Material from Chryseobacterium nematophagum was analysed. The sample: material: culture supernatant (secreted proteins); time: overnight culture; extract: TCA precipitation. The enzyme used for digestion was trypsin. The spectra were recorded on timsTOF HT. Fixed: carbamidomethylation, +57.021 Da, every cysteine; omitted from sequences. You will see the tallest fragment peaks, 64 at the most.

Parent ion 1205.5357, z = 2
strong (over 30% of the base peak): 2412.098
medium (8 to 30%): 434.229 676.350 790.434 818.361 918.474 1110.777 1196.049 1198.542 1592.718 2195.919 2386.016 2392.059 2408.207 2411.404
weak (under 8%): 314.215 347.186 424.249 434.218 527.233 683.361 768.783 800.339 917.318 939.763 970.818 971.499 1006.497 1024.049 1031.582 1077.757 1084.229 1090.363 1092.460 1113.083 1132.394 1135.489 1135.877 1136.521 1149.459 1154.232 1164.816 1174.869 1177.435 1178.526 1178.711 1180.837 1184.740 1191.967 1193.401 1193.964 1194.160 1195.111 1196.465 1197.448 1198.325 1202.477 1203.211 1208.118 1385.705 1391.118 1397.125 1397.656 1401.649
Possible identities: {"TIVEDEMSEDDDLEIEISEAK": "probable, 90%"}
Molecular formula: C99H160N22O45S
Calculated mass: 2409.0629 Da
Error: -2.5 ppm
Share of listed intensity explained: 18%
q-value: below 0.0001
Protein match: Transcription termination/antitermination protein NusA (nusA, A0A3M7LHM1)
Taxon: Chryseobacterium nematophagum
Measured neutral mass: 2409.057 Da
Stretches of unproven order: T1-I2, V3-M7, S8-D10, D11-L13, E14-I15, E16-I17, S18-K21
Fragment assignments:
mz,ion
434.229,y(4)
676.350,y(6)
800.339,b(7)-H2O
818.361,b(7)
918.474,y(8)
1149.459,b(10)
1592.718,y(14)
2195.919,y(19)